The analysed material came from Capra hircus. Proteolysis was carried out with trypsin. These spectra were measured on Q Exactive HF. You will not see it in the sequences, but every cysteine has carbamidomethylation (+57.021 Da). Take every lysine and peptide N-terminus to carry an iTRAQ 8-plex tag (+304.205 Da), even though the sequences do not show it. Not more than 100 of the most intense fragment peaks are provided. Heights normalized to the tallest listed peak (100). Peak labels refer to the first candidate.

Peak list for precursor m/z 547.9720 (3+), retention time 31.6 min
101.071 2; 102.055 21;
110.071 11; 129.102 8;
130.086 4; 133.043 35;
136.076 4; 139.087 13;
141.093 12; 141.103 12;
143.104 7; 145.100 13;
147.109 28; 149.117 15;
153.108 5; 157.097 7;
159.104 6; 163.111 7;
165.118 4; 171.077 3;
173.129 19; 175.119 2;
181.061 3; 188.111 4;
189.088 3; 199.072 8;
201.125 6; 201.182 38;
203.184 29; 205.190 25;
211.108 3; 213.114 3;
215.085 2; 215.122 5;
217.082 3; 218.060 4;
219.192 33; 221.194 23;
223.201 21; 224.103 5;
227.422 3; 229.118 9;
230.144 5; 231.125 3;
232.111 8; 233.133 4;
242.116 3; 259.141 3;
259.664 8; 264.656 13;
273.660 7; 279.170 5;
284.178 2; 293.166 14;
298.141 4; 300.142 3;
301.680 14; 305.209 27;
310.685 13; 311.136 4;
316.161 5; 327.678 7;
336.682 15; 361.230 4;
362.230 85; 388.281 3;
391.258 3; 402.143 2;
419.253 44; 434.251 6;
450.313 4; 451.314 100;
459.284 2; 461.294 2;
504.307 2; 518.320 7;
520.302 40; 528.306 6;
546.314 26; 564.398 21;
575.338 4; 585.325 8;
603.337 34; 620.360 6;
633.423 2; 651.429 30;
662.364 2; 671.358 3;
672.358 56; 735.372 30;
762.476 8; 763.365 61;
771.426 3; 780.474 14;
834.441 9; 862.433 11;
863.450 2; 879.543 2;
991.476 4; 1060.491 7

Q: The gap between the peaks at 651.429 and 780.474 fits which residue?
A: The gap equals 129.045 and corresponds to glutamate (E), which has a residue mass of 129.043.

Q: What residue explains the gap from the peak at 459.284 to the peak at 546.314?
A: The gap is 87.030, which matches serine (S), residue mass 87.032.

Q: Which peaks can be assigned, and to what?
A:
451.31 y_1
564.40 y_2
651.43 y_3
780.47 y_4
879.54 y_5
362.23 b_1
459.28 b_2
546.31 b_3
603.34 b_4
763.37 b_5
862.43 b_6
991.48 b_7
633.42 y_3-H2O
528.31 b_3-H2O
585.33 b_4-H2O
1060.49 b_8-H2O
518.32 a_3
575.34 a_4
735.37 a_5
834.44 a_6
402.14 int. PSGC
102.06 Imm-E
133.04 Imm-C(cam)
305.21 intact tag

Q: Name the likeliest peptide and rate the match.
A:
1. GPSGCVESLK | 0.99

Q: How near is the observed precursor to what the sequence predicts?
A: A theoretical m/z of 547.9745 puts the error at -4.6 ppm.

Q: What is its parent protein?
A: Glutamine--tRNA ligase (QARS1, A0A452FR55), residues 653 to 662 (other genes whose proteins hold it: 1).

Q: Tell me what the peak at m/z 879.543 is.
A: It is y_5 at m/z 879.543: the last 5 residues (VESLK), charge 1+.